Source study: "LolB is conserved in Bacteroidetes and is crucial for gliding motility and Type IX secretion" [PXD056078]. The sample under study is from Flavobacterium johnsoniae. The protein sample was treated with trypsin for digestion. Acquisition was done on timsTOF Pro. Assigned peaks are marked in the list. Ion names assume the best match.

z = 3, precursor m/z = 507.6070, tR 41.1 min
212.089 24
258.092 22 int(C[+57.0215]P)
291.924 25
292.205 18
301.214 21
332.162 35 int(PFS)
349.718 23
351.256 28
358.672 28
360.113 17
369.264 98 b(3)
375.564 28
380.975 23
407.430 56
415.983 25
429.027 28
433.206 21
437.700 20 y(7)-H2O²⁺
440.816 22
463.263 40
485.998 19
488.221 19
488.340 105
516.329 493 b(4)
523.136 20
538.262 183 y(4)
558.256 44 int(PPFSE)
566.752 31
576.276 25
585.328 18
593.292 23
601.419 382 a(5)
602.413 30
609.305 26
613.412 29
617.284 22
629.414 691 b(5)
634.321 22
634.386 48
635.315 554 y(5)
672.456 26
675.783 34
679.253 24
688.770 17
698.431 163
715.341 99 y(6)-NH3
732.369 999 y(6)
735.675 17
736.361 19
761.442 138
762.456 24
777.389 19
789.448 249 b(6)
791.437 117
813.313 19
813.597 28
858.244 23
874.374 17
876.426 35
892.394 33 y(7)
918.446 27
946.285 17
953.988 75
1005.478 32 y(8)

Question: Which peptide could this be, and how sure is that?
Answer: RLVFIC[+57.0215]PPFSER
Confidence: 0.99